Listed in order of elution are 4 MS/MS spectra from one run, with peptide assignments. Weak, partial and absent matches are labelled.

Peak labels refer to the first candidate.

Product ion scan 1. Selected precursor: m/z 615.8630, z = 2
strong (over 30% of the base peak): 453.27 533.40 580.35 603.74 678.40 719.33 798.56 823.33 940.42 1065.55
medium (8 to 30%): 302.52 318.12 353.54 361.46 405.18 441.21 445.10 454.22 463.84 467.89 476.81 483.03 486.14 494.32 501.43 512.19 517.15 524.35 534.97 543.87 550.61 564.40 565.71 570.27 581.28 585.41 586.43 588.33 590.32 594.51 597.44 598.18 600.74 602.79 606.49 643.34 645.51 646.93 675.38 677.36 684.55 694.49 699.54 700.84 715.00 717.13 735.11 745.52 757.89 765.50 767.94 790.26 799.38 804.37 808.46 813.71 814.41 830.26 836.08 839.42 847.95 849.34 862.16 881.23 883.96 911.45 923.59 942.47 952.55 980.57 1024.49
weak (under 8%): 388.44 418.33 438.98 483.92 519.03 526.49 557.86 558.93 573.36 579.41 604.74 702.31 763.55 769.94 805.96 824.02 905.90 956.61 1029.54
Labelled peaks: {"y7": 719.33, "y8 +A": 790.26, "b4": 441.21, "b5 +A": 512.19, "b10": 952.55, "b11 +I": 1065.55, "y7-17": 702.31, "b5-18": 494.32}
Candidates: {"IITLAGPTNAIF": "likely"}

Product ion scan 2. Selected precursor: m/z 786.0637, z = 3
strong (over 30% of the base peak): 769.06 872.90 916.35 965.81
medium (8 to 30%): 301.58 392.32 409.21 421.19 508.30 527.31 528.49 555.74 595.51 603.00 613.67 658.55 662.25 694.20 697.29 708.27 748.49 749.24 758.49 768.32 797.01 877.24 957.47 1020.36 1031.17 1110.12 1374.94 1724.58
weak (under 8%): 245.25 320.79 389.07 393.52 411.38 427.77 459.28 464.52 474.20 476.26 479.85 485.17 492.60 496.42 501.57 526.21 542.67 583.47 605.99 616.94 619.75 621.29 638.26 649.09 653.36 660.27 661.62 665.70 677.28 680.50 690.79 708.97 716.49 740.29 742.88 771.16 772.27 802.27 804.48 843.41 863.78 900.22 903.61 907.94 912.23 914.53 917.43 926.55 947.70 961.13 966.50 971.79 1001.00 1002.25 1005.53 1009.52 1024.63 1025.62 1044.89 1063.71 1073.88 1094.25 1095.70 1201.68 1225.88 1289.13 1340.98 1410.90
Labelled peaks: none
Candidates: no reliable match

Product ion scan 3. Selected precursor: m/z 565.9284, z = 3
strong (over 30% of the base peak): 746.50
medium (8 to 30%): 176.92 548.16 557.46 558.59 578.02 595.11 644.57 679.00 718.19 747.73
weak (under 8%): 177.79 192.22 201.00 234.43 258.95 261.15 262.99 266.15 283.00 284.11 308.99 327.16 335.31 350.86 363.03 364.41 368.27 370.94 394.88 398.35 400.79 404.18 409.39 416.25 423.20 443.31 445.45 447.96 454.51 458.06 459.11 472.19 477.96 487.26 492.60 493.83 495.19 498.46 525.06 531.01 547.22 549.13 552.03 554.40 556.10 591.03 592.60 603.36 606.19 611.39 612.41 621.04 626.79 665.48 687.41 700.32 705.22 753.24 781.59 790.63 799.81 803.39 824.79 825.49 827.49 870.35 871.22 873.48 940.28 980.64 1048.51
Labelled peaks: {"y6": 700.32, "b5": 472.19, "b13(2+)": 746.50}
Candidates: {"DVDAAYM(+15.99)GRMDLHGK with an M+1 precursor": "toss-up"}

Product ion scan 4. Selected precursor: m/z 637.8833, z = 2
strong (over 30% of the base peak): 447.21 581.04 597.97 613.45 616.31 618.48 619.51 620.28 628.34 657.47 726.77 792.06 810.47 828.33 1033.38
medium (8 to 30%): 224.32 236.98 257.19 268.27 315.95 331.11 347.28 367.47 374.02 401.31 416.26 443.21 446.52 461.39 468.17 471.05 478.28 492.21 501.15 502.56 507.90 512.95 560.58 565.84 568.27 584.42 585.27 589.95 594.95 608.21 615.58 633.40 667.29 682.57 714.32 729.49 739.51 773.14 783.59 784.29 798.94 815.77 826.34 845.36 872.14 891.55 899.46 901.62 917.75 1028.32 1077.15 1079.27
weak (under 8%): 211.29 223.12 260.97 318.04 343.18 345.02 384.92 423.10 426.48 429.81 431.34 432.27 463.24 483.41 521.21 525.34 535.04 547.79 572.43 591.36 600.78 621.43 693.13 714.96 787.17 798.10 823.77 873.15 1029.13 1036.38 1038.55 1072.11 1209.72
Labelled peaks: {"y2 +FA": 236.98, "y4 +PL": 447.21, "y5 +L": 560.58, "y6 +P": 657.47, "y8 +PF": 901.62, "b2 +LF": 260.97, "b5 +LPF": 618.48, "b7 +PL": 828.33, "b9 +PL": 1038.55, "b7-18": 810.47, "a4": 443.21}
Candidates: {"LFLPFPLPLFA": "toss-up"}

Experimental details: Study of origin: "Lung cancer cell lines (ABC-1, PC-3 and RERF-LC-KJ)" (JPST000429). This sample is of Homo sapiens origin. Conditions of this sample: strain: ABC-1; material: cells; health: lung adenocarcinoma. The proteins underwent trypsin digestion. Precursors were fragmented using CID; instrument: LTQ Orbitrap. Fragments were measured at unit resolution, so match them within 0.5 m/z.